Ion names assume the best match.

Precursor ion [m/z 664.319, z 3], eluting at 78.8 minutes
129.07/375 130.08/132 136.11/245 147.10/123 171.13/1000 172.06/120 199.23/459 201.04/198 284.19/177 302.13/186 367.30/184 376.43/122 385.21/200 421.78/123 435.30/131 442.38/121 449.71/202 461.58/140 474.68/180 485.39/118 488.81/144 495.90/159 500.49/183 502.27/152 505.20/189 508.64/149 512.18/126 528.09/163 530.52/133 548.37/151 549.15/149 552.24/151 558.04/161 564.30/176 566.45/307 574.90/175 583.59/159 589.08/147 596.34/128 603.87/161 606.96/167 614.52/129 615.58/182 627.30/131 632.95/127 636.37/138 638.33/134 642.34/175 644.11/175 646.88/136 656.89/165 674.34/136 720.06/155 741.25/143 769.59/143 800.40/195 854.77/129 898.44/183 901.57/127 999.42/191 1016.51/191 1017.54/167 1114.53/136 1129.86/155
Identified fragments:
- 147.10: y1
- 376.43: y3
- 505.20: y4
- 898.44: y7
- 999.42: y8
- 1114.53: y9
- 558.04: y9++
- 614.52: y10++
- 574.90: y14+++
- 199.23: b2
- 129.07: y1-H2O
- 800.40: y7-H3PO4
- 1016.51: y9-H3PO4
- 646.88: y11-H3PO4++
- 171.13: a2
- 500.49: y8++ or b5
- 136.11: Y immonium
Interpretation: VVAETTYIDTPDT[+79.9663]ETKK 90%; VVAETTYIDTPDTET[+79.9663]KK 5%
Molecular formula: C83H136N19O35P
Calculated mass: 1989.9184 Da
Share of listed intensity explained: 36%
Bonds covered: 9 of 16
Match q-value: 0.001
Protein match: Ubiquitin-binding protein CUE5 (CUE5, Q08412)
Neutral mass: 1989.935 Da
Order not shown by the fragments: E4-Y7, P11-T13, T15-K16

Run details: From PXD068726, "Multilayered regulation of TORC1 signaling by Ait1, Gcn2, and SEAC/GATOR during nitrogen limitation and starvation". Taxon: Saccharomyces cerevisiae. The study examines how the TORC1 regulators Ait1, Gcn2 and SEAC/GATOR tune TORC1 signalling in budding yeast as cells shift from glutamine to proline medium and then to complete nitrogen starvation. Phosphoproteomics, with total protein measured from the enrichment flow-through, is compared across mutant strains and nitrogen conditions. Protease for the digest: trypsin. Note that the instrument was Orbitrap Fusion Lumos. Fragment m/z values are accurate only to about 0.5.